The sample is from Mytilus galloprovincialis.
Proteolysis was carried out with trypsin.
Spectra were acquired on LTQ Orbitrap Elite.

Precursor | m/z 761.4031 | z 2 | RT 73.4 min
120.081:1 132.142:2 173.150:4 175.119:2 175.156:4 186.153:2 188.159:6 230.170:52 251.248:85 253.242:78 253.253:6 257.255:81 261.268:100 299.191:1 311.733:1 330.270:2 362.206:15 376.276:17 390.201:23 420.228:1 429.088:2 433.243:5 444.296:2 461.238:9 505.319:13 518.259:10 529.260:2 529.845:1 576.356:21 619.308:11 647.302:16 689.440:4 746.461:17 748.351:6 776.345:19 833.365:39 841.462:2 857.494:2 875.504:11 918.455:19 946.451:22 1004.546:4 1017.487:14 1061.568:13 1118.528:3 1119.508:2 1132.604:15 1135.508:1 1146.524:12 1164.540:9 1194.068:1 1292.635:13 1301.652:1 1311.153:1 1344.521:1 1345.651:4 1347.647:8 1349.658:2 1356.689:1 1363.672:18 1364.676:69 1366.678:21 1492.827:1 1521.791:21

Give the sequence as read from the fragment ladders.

The precursor m/z of 761.4031 at charge 2+ translates to a neutral mass of 1520.792 Da.

y series, C-terminal residue first, counted from water plus a proton (19.018):
y1 376.276: +357.258 = K(+229.16)
y2 505.319: +129.043 = E
y3 576.356: +71.037 = A
y4 689.440: +113.084 = L/I
y5 746.461: +57.021 = G
y6 875.504: +129.043 = E
y7 1004.546: +129.042 = E
y8 1061.568: +57.022 = G
y9 1132.604: +71.036 = A
MH+ exceeds the last y ion by 389.19, corresponding to C(+57.02) with the terminal +229.16

Reading the b ions from the N-terminus, with a proton (1.007) as the start:
b1 390.201: +389.194 = C(+57.02) with the terminal +229.16
b2 461.238: +71.037 = A
b3 518.259: +57.021 = G
b4 647.302: +129.043 = E
b5 776.345: +129.043 = E
b6 833.365: +57.020 = G
b7 946.451: +113.086 = L/I
b8 1017.487: +71.036 = A
b9 1146.524: +129.037 = E
From the end of the b ladder to the whole peptide (MH+, less water): 357.26 = K(+229.16)

Match: [TMT6plex]-C[Carbamidomethyl]AGEEGIAEK[TMT6plex], calculated mass 1520.791 Da. The steps do not tell L from I, so the letters chosen there are not shown by the ladders.

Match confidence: 0.99
Identified fragments:
230.170: whole tag
362.206: a1
376.276: y1
390.201: b1
433.243: a2
461.238: b2
505.319: y2
518.259: b3
576.356: y3
619.308: a4
647.302: b4
689.440: y4
746.461: y5
748.351: a5
776.345: b5
833.365: b6
857.494: y6-H2O
875.504: y6
918.455: a7
946.451: b7
1004.546: y7
1017.487: b8
1061.568: y8
1118.528: a9
1132.604: y9
1146.524: b9
1521.791: parent